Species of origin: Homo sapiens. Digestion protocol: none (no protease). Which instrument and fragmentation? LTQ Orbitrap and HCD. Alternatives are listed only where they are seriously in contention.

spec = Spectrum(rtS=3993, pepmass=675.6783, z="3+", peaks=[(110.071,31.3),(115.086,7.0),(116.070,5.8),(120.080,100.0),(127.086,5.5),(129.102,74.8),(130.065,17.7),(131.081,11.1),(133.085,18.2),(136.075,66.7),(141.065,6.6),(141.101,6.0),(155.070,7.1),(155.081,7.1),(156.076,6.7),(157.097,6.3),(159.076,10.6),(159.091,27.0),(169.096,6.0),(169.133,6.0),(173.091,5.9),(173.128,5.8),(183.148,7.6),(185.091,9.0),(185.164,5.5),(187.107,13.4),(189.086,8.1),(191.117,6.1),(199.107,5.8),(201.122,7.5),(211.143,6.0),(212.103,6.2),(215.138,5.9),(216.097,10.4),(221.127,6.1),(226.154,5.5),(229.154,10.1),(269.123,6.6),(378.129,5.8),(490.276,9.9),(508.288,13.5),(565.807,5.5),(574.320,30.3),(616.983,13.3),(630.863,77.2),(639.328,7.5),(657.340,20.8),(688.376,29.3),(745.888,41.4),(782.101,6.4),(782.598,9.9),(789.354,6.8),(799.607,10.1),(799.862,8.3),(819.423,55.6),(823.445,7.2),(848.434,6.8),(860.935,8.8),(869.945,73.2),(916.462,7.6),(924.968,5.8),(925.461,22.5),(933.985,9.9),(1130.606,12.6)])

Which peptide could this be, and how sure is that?
ASQTFDDLPARFGYRLPA (99%)

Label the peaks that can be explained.
187.107 (y_2+); 823.445 (y_7+); 490.276 (y_8++); 574.320 (y_10++); 630.863 (y_11++); 688.376 (y_12++); 745.888 (y_13++); 819.423 (y_14++); 869.945 (y_15++); 159.076 (b_2+); 169.096 (y_2-H2O+); 1130.606 (y_10-NH3+); 565.807 (y_10-NH3++); 860.935 (y_15-H2O++); 924.968 (y_16-H2O++); 925.461 (y_16-NH3++); 141.065 (b_2-H2O+); 269.123 (b_3-H2O+); 131.081 (a_2+); 183.148 (internal-LP-CO); 211.143 (internal-LP); 216.097 (internal-SQ); 378.129 (internal-FDD); 120.080 (F immonium); 136.075 (Y immonium)

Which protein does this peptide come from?
E3 ubiquitin-protein ligase RNF13 (RNF13, O43567), residues 44 to 61.

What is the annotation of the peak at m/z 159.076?
The ion b_2+ gives the peak at m/z 159.076; it corresponds to the first 2 residues (AS), charge 1+.

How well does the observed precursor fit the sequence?
Against the calculated m/z of 675.6778, the error is +0.7 ppm.

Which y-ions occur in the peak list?
y2, y7, y8, y10, y11, y12, y13, y14 and y15.